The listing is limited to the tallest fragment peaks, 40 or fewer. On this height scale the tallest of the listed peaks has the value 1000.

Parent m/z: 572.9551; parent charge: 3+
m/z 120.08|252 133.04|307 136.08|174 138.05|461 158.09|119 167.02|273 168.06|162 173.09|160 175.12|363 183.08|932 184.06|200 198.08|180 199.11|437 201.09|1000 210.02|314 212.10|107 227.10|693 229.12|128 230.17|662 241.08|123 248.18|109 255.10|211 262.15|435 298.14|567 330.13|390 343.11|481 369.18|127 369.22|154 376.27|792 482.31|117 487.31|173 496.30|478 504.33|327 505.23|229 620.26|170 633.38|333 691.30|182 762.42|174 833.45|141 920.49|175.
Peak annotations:
376.27,y1+
504.33,y2+
633.38,y3+
762.42,y4+
833.45,y5+
920.49,y6+
201.09,b2+
330.13,b3+
487.31,y2-NH3+
183.08,b2-H2O+
173.09,a2+
298.14,internal PEA
369.18,internal PEAA
230.17,intact tag
Call: (ac)-SAEVPEAASAEEQK(tmt)
Probability: 0.99
Mods: acetylation on the N-terminus and a TMT 6/10/11-plex tag on K14
Formula: C69[13C]4H118N17[15N]O29
Calculated mass: 1715.8417 Da
Backbone bonds with an ion: 8 of 13
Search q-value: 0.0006
From protein: cAMP-regulated phosphoprotein 19 (ARPP19, P56211)
Protein positions: 2-15
Protein's organism: Homo sapiens
Precursor neutral mass: 1715.843 Da
Residues whose order the peaks leave open: S1-A2, V4-A8

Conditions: The biological material was derived from Homo sapiens. Experimental condition: strain: KKU-213; material: biliary tract cancer cells; extract: whole proteome. Enzyme: trypsin. These spectra were measured on Q Exactive.